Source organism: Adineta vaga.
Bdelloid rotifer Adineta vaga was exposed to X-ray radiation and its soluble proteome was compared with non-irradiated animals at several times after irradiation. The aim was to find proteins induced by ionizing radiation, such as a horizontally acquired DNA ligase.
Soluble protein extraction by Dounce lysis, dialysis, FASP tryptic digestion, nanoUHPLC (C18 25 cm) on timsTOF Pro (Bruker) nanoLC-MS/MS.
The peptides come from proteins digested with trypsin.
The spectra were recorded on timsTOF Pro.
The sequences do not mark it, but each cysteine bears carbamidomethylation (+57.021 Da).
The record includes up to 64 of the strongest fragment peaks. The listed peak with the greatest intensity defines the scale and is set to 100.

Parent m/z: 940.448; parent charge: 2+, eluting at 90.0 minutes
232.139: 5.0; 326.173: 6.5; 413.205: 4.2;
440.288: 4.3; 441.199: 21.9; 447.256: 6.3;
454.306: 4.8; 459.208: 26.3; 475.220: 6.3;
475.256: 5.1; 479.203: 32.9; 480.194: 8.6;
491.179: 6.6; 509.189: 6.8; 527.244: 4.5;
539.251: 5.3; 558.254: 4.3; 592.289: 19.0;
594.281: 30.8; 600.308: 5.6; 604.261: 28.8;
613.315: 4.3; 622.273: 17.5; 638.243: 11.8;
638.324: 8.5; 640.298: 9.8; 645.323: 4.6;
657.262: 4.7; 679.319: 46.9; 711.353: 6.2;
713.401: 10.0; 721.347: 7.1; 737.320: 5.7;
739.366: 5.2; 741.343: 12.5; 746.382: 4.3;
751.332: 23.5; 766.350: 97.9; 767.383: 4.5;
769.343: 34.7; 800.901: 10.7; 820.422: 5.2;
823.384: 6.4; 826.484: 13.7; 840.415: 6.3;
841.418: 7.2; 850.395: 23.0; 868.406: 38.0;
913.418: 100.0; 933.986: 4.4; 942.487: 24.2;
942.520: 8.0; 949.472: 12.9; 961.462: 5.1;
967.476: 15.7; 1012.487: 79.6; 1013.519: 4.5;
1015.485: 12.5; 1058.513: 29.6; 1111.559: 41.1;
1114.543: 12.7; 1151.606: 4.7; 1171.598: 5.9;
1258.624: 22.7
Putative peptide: ETLDYFVVFSSISCGR, firm
Modified residues: only the fixed ones
Monoisotopic mass: 1878.8822 Da
Share of listed intensity explained: 70%
Bond coverage: 10 of 15
Observed mass: 1878.881 Da
Labelled peaks:
  913.418 y8
  766.350 y7
  1012.487 y9
  679.319 y6
  1111.559 y10
  868.406 b7
  769.343 b6
  479.203 y4
  604.261 b5-H2O
  459.208 b4
  751.332 b6-H2O
  850.395 b7-H2O
  1258.624 y11
  441.199 b4-H2O
  592.289 y5
  622.273 b5
  967.476 b8
  949.472 b8-H2O
  1114.543 b9
  741.343 a6
  326.173 b3-H2O
  840.415 a7
  711.353 y12 2+
  539.251 int. LDYF
  232.139 y2